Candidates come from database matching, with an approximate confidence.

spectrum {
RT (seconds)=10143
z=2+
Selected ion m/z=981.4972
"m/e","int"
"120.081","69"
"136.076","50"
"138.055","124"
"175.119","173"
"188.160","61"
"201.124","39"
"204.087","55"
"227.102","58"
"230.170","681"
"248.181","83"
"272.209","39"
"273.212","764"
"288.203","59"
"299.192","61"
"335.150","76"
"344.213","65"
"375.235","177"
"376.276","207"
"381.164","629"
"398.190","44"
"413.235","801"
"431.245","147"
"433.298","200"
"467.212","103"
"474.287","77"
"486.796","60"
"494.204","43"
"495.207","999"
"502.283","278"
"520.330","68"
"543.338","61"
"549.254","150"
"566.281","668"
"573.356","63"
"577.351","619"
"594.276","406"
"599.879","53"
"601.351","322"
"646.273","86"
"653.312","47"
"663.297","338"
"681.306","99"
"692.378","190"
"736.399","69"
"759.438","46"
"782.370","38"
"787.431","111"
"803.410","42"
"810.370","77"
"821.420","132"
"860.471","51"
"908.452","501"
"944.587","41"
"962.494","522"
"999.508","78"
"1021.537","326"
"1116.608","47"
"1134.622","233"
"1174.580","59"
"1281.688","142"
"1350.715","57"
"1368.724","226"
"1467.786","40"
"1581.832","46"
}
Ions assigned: 376.276 -> y1+ +K[+229.1629], 433.298 -> y2+ +G, 520.330 -> y3+ +S, 577.351 -> y4+ +G, 692.378 -> y5+ +D, 821.420 -> y6+ +E, 908.452 -> y7+ +S, 1021.537 -> y8+ +L, 1134.622 -> y9+ +L, 1281.688 -> y10+ +F, 1368.724 -> y11+ +S, 1467.786 -> y12+ +V, 1581.832 -> y13+ +N, 381.164 -> b1+ +[+229.1629]-C[+47.9847], 495.207 -> b2+ +N, 594.276 -> b3+ +V, 681.306 -> b4+ +S, 803.410 -> y6-H2O+, 1116.608 -> y9-H2O+, 1350.715 -> y11-H2O+, 663.297 -> b4-H2O+, 810.370 -> b5-H2O+, 467.212 -> a2+, 566.281 -> a3+, 653.312 -> a4+, 201.124 -> int LS, 120.081 -> immonium F, 230.170 -> cleaved tag
Peptide call: [+229.1629]-C[+47.9847]NVSFLLSEDGSGK[+229.1629]
Estimated confidence: 90%
Chemical formula: C77[13C]8H138N18[15N]2O30S
Calculated monoisotopic mass: 1960.9818 Da
Precursor mass error: -1.0 ppm
Backbone bonds with an ion: 13 of 13
Precursor neutral mass: 1960.980 Da
Order taken from the database: none

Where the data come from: Organism: Homo sapiens. Sample details: material: lung tissue; clinical group: never-smoker lung adenocarcinoma without EGFR or ALK alteration; extract: tryptic peptides, high-pH reversed-phase fraction, global proteome; fraction: 12. The proteins underwent trypsin digestion. Acquired on Q Exactive with HCD.